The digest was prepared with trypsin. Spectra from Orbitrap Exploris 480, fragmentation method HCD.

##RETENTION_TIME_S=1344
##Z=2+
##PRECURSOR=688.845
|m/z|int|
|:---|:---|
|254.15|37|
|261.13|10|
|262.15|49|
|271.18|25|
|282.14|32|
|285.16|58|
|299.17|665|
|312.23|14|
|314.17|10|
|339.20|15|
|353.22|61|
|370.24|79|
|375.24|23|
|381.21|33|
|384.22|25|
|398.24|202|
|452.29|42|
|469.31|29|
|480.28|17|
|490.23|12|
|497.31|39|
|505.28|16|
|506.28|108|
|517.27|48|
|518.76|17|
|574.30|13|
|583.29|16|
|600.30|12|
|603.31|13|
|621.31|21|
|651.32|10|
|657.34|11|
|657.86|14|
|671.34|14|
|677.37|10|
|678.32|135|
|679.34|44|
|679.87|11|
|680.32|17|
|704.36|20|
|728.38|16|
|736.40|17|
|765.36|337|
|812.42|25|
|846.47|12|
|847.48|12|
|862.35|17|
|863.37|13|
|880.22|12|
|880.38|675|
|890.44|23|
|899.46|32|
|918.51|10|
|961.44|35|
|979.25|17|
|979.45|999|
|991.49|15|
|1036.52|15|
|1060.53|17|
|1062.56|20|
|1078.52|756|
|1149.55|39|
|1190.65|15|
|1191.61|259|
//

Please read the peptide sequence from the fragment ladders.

Precursor at m/z 688.845 and 2+, hence neutral mass 1375.675 Da.

The y-ion series, read from the C-terminus, with a start of 19.018 (water plus a proton):
y2 262.15: +243.13 = a gap (could be D + K, or R + S, in either order)
y3 375.24: +113.09 = L/I
y4 506.28: +131.04 = M
y5 621.31: +115.03 = D
y6 678.32: +57.01 = G
y7 765.36: +87.04 = S
y8 880.38: +115.02 = D
y9 979.45: +99.07 = V
y10 1078.52: +99.07 = V
y11 1191.61: +113.09 = L/I
Gap between the last y ion and the whole peptide (MH+): 185.07 = a gap (could be A + N, or G + Q, in either order)

With a proton (1.007) as the starting point, the b ladder from the N-terminus reads:
b? 299.17: +298.16 = a gap, not read here
b? 398.24: +99.07 = V
b? 497.31: +99.07 = V

Putting the steps together: [gap 185.07]LVVDSGDML[gap 243.13]. This is not a full sequence. L stands for leucine or isoleucine, which have the same mass.

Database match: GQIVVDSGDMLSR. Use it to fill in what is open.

185.07 Da is GQ, whose residues add up to 185.080.
243.13 Da is SR, whose residues add up to 243.133.
Its calculated mass is 1375.677 Da, and the precursor gives 1375.675.

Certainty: 99%
Assignments: {"262.15": "y2", "271.18": "a3", "282.14": "b3-NH3", "299.17": "b3", "312.23": "internal-IVV", "314.17": "internal-VVD", "370.24": "a4", "375.24": "y3", "381.21": "b4-NH3", "398.24": "b4", "469.31": "a5", "480.28": "b5-NH3", "490.23": "y9 2+", "497.31": "b5", "506.28": "y4", "621.31": "y5", "651.32": "y12-H2O 2+", "678.32": "y6", "765.36": "y7", "880.38": "y8", "961.44": "y9-H2O", "979.45": "y9", "1078.52": "y10", "1191.61": "y11"}